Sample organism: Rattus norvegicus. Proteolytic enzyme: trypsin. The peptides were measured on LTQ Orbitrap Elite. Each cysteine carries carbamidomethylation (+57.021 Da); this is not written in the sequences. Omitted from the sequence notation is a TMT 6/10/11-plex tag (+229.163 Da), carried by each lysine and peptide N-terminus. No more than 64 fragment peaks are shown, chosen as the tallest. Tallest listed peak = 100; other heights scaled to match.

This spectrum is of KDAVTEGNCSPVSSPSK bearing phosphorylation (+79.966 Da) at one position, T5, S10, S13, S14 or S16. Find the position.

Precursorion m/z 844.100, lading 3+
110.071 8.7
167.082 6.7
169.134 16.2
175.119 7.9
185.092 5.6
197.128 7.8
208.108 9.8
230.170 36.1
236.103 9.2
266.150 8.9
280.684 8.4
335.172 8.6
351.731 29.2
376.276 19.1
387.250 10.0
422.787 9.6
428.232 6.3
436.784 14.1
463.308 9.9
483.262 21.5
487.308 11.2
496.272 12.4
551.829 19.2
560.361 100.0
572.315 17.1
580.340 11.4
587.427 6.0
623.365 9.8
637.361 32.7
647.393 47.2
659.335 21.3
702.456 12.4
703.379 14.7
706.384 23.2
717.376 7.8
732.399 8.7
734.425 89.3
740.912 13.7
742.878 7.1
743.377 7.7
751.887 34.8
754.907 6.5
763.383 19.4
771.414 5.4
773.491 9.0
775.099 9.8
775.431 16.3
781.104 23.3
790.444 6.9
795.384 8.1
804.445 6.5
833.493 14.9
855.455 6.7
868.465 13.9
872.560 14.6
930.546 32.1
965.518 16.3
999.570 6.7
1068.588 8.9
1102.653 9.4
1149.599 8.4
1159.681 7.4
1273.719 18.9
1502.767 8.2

There is a fit between y5 at 734.425, y6 at 833.493 and y7 at 930.546 and S10, and none between y5 at 734.425, y6 at 833.493 and y7 at 930.546 and S13. Looking at y4 at 647.393, y5 at 734.425 and y7 at 930.546, the match is with S10, not with S14. b6 2+ at 551.829, b8 2+ at 637.361 and b8 at 1273.719 can be matched with the modification on S10, but not with it on T5. Position of the modification: S10. Written out: KDAVTEGNCS[Phospho]PVSSPSK.

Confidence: 99%
Marked peaks:
- y1, 376.276
- y2, 463.308
- y3, 560.361
- y3 2+, 280.684
- y4, 647.393
- y5, 734.425
- y6, 833.493
- y7, 930.546
- b1, 587.427
- b2, 702.456
- b2 2+, 351.731
- b3, 773.491
- b3 2+, 387.250
- b4, 872.560
- b4 2+, 436.784
- b5 2+, 487.308
- b6, 1102.653
- b6 2+, 551.829
- b7, 1159.681
- b7 2+, 580.340
- b8, 1273.719
- b8 2+, 637.361
- b9 2+, 717.376
- y8-H3PO4, 999.570
- b10-H3PO4, 1502.767
- b10-H3PO4 2+, 751.887
- int SP-H2O, 167.082
- int PV-CO, 169.134
- int SP, 185.092
- int PV, 197.128
- tag ion, 230.170